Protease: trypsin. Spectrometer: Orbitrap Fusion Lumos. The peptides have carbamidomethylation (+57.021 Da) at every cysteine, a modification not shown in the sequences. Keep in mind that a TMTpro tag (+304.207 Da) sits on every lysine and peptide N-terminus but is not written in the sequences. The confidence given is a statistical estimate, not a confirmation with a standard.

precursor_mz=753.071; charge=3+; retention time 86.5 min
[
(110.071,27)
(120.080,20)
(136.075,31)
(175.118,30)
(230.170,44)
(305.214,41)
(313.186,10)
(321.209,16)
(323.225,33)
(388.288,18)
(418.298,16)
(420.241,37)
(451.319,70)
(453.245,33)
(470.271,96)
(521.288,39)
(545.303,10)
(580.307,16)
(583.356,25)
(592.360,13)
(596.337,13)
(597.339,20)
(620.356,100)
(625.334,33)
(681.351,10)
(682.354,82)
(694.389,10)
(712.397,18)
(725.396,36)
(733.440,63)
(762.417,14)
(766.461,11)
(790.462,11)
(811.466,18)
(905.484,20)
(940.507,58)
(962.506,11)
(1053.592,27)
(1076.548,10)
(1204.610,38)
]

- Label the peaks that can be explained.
  175.118 (y1 +R) | 470.271 (y4 +PPT) | 583.356 (y5 +I) | 712.397 (y6 +E) | 811.466 (y7 +V) | 940.507 (y8 +E) | 1053.592 (y9 +I) | 521.288 (b2 +SE) | 620.356 (b3 +V) | 733.440 (b4 +I) | 790.462 (b5 +G) | 905.484 (b6 +D) | 962.506 (b7 +G) | 1076.548 (b8 +N) | 1204.610 (b9 +Q) | 453.245 (y4-NH3) | 694.389 (y6-H2O) | 592.360 (a3) | 305.214 (tag ion)

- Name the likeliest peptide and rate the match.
  1) SEVIGDGNQIEVEIPPTR | 0.99

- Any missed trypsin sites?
  None present.

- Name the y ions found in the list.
  y1, y4, y5, y6, y7, y8 and y9.

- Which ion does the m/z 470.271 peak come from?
  The ion y4 gives the peak at m/z 470.271; it corresponds to the last 4 residues (PPTR), charge 1+.